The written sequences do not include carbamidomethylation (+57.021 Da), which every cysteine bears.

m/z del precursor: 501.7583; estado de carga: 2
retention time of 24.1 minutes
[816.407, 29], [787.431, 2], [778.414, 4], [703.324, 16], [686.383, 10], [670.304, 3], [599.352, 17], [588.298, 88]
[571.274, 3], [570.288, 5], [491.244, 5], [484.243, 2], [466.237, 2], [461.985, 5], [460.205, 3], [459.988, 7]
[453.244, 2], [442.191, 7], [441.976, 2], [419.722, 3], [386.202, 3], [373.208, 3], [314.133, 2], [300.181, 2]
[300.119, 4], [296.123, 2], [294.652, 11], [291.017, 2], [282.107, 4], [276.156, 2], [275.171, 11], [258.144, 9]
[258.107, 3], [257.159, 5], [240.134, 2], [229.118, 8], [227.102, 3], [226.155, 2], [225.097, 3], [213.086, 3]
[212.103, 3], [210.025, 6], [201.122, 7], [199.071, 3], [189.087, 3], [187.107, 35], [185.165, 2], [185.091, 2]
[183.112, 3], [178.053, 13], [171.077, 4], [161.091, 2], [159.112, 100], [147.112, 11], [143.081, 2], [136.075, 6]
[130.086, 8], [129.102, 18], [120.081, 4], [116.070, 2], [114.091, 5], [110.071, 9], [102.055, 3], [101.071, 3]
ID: SVIDPSEQK
P(correct): 99%
Mods: none | Calculated monoisotopic mass: 1001.5029 Da | Mass error: -0.9 ppm | Intensity explained: 73% | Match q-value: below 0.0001 | From protein: Isoform 8 of Ankyrin repeat and sterile alpha motif domain-containing protein 1B (ANKS1B, Q7Z6G8-8) | Taxon: Homo sapiens | Residues the ladder does not order: S1-V2, S6-E7
Peak identities:
147.112: y1
275.171: y2
491.244: y4
588.298: y5
294.652: y5(2+)
703.324: y6
816.407: y7
187.107: b2
129.102: y1-18
130.086: y1-17
257.159: y2-18
258.144: y2-17
386.202: y3-18
570.288: y5-18
571.274: y5-17
159.112: a2
185.091: internal-PS
201.122: internal-ID-28
213.086: internal-DP
229.118: internal-ID
258.107: internal-EQ
282.107: internal-DPS-18
296.123: internal-PSE-18
300.119: internal-DPS
314.133: internal-PSE
442.191: internal-PSEQ
101.071: immonium Q
102.055: immonium E

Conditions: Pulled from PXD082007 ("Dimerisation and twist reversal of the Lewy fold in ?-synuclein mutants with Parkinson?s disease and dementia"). The sample under study is from Homo sapiens. Digested with trypsin. MS2 fragmentation method: HCD.